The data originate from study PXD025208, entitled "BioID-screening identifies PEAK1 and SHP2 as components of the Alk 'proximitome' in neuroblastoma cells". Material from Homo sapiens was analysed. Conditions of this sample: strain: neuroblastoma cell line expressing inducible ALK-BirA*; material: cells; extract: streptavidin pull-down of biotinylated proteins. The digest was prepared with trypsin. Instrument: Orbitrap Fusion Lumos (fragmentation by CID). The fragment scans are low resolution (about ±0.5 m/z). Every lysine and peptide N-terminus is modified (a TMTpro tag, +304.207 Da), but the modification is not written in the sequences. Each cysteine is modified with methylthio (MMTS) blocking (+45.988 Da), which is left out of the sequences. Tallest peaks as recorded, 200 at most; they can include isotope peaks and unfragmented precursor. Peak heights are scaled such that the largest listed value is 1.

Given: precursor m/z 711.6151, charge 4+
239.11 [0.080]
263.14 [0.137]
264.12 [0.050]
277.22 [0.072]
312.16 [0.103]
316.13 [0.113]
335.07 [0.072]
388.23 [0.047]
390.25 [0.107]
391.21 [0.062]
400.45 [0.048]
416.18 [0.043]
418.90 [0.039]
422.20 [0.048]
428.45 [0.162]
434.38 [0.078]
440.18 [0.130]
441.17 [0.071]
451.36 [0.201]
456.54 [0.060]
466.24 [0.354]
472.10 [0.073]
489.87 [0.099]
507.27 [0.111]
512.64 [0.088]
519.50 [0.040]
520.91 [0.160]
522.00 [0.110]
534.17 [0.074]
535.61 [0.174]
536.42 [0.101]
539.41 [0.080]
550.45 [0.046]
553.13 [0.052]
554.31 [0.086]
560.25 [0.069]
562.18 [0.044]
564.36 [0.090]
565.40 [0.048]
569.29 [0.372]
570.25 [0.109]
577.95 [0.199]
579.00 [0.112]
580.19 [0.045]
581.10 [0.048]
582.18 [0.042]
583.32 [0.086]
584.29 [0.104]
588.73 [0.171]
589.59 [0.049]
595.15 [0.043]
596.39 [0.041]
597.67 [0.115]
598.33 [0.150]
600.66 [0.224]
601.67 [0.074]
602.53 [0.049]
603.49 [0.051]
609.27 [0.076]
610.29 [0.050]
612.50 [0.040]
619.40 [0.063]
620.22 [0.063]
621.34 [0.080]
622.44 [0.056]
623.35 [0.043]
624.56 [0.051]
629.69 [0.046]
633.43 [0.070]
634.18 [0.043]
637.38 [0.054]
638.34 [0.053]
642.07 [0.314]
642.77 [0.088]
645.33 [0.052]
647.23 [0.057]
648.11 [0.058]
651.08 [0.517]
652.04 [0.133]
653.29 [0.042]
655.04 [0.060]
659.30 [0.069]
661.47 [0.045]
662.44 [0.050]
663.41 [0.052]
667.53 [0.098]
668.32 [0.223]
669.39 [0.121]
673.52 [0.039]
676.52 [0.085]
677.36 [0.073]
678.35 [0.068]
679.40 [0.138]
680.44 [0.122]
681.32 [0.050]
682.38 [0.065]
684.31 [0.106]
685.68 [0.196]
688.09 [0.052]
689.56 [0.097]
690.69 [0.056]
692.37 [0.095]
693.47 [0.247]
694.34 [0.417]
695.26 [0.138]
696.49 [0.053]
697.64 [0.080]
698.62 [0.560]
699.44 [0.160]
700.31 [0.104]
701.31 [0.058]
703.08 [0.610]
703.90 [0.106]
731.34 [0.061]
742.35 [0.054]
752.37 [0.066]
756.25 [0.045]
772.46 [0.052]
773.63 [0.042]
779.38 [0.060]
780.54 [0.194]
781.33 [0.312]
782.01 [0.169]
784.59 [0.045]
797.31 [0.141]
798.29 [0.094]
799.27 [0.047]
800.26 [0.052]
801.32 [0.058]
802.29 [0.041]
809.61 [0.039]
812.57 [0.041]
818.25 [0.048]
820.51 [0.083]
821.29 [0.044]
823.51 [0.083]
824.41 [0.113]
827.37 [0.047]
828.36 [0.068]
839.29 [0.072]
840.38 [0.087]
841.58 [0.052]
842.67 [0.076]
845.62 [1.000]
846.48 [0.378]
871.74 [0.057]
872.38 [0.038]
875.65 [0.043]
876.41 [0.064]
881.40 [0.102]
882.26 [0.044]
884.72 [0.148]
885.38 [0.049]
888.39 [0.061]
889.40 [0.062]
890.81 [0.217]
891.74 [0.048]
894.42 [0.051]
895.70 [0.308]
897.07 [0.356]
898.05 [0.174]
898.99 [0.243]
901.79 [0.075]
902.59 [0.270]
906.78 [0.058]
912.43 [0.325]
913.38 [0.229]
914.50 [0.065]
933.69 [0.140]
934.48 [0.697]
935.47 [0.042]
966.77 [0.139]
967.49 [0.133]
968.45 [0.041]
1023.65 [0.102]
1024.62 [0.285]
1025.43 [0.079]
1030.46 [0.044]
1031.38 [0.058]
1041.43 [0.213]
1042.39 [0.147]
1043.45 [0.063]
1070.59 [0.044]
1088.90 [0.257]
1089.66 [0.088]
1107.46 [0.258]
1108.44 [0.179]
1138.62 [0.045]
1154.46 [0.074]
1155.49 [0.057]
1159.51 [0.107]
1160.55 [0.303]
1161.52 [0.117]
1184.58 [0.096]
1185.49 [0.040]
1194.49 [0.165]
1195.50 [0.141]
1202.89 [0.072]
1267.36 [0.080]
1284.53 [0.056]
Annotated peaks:
mz,ion
312.16,y2
440.18,y3
507.27,b2
569.29,y4
570.25,y4 M+1
577.95,y9++
651.08,b6++
668.32,y5
669.39,y5 M+1
781.33,b8++
797.31,y6
845.62,b9++
912.43,y7
913.38,y7 M+1
966.77,b11++
1041.43,y8
1042.39,y8 M+1
1070.59,b4
1088.90,b13++
1154.46,y9
1155.49,y9 M+1
Candidates, best first:
- SDMKETIFELEDEVEQHR - 0.99
Elemental formula: C110[13C]14H197N27[15N]4O42S
Precursor mass error: +0.3 ppm
Bonds covered: 12 of 17
Protein match: Cytospin-A (SPECC1L, Q69YQ0)
Protein positions: 684-701
Protein's organism: Homo sapiens
Neutral mass: 2842.431 Da
Residues whose order the peaks leave open: S1-D2, M3-K4, E5-T6, I7-F8, H17-R18